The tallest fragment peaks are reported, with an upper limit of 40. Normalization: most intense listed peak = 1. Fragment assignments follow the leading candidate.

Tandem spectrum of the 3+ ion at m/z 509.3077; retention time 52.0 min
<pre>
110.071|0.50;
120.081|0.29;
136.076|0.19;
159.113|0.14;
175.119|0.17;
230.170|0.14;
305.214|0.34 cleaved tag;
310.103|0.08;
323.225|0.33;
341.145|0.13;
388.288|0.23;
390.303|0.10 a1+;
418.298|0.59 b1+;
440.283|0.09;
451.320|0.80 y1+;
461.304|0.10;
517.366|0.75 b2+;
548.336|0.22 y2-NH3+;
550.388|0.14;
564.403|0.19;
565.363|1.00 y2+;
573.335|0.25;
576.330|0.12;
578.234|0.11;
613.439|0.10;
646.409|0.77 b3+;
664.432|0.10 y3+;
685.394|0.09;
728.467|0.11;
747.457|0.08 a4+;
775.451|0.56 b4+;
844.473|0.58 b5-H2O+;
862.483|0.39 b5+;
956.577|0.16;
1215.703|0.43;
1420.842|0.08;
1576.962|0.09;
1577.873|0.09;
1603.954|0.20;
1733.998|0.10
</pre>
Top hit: [+304.2071]-LVEESVNK[+304.2071] [secure, 99%]
Theoretical neutral mass: 1524.9009 Da; Backbone bonds with an ion: 7 of 7; Measured neutral mass: 1524.901 Da; Residues the ladder does not order: none

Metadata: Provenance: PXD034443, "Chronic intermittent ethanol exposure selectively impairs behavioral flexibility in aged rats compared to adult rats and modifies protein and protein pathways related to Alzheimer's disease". The sample is from Rattus norvegicus. Proteins were digested with trypsin. Run on Q Exactive HF.